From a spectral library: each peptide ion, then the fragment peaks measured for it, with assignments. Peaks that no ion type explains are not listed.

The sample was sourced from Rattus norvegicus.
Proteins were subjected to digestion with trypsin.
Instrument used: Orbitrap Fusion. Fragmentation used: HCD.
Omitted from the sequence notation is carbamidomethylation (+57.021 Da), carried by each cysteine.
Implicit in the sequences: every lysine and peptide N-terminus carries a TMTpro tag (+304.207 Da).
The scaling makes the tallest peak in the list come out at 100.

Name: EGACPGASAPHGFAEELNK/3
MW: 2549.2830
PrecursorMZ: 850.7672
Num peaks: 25
226.119 12 int. PGA
292.141 11 int. PHG
305.215 63 tag ion
406.262 12 a1
434.257 64 b1
451.320 100 y1
491.279 17 b2
562.316 30 b3
565.363 20 y2
670.324 18 b11(2+)
674.863 15 y9(2+)
678.447 21 y3
694.352 13 a4
698.833 11 b12(2+)
722.346 81 b4
723.389 13 y10(2+)
807.490 10 y4
876.418 12 b6
936.530 11 y5
947.459 15 b7
1007.571 11 y6
1034.490 26 b8
1087.518 10 b9-18
1105.526 30 b9
1211.660 22 y8
ID confidence: almost certain

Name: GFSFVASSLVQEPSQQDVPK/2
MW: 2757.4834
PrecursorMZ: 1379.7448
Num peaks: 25
305.214 18 tag ion
362.236 7 b1
441.209 3 int. PSQQ
451.320 29 y1
481.309 6 a2
509.305 8 b2
548.372 100 y2
556.236 14 int. PSQQD
596.335 10 b3
647.441 14 y3
655.303 5 int. PSQQDV
715.410 3 a4
725.394 4 b4-18
743.404 18 b4
762.467 7 y4
814.478 4 a5
842.472 17 b5
913.508 16 b6
1000.540 5 b7
1069.568 7 b8-18
1087.572 9 b8
1182.646 10 b9-18
1200.654 6 b9
1202.675 6 y8
1299.725 7 b10
ID confidence: almost certain

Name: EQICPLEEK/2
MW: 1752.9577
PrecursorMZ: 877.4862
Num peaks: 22
305.214 60 tag ion
340.187 7 int. PLE
406.262 23 a1
434.257 100 b1
451.320 80 y1
534.320 24 a2
562.315 90 b2
562.352 8 y2-18
580.363 45 y2
647.404 33 a3
675.399 64 b3
691.393 20 y3-18
709.405 40 y3
807.434 27 a4
835.429 72 b4
868.474 6 prec-18(2+)
919.541 92 y5
1045.567 10 b6
1079.572 57 y6
1174.606 16 b7
1192.657 15 y7
1303.655 7 b8
ID confidence: almost certain

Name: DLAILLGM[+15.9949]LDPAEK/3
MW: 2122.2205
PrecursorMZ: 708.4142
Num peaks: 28
141.102 9 int. PA-28
157.133 6 int. LA-28
169.097 9 int. PA
185.128 3 int. LA
205.064 13 int. GM[+15.9949]
227.175 3 int. IL
261.127 4 int. M[+15.9949]L
284.197 6 int. LLG
305.214 21 tag ion
318.148 10 int. LGM[+15.9949]
374.730 13 y4(2+)
376.154 5 int. M[+15.9949]LD
420.241 14 b1
433.175 3 int. GM[+15.9949]LD
451.320 100 y1
533.325 14 b2
562.352 5 y2-18
576.367 3 a3
580.363 23 y2
604.362 58 b3
651.400 18 y3
689.451 7 a4
717.447 82 b4
748.452 52 y4
830.531 42 b5
863.480 8 y5
943.614 7 b6
1000.636 5 b7
ID confidence: almost certain

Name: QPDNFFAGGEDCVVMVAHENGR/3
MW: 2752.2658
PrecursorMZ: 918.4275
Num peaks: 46
120.081 60 imm(F)
175.119 4 y1
187.071 4 int. GE
203.121 7 int. VM-28
209.103 5 int. AH
213.087 5 int. PD
231.116 5 int. VM
232.140 3 y2
244.093 6 int. EN
245.077 4 int. ED
267.108 4 int. HE
276.065 7 int. DC
302.098 4 int. GED
305.214 8 tag ion
306.646 8 y5(2+)
327.130 18 int. PDN
342.164 5 y6(2+)
346.183 19 y3
359.119 7 int. GGED
375.133 4 int. DCV
405.278 11 a1
433.273 100 b1
457.217 5 y8(2+)
474.198 6 int. PDNF
475.226 16 y4
506.753 3 y9(2+)
595.257 5 y5-17
612.284 22 y5
645.352 22 b3
666.295 4 y6-17
683.321 41 y6
759.395 44 b4
782.390 23 y7
878.468 8 a5
906.463 37 b5
913.430 34 y8
1012.498 30 y9
1025.536 3 a6
1053.532 18 b6
1111.567 8 y10
1124.569 17 b7
1181.590 4 b8
1271.597 7 y11
1386.624 5 y12
1629.709 6 y15
1700.750 4 y16
ID confidence: almost certain

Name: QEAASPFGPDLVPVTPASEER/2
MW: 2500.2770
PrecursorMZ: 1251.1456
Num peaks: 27
175.119 35 y1
304.162 19 y2
305.214 39 tag ion
405.279 8 a1
433.272 54 b1
514.230 10 int. PFGPD
534.318 12 a2
562.315 60 b2
605.358 21 a3
633.352 67 b3
671.300 9 y6-17
688.325 44 y6
704.389 70 b4
763.428 10 a5
773.408 15 b5-18
789.373 24 y7
791.421 78 b5
985.494 100 y9
1035.543 11 b7
1036.543 14 b7 isotope
1084.564 10 y10
1092.565 14 b8
1197.647 33 y11
1198.648 39 y11 isotope
1304.644 12 b10
1710.865 14 y16
1711.869 23 y16 isotope
ID confidence: almost certain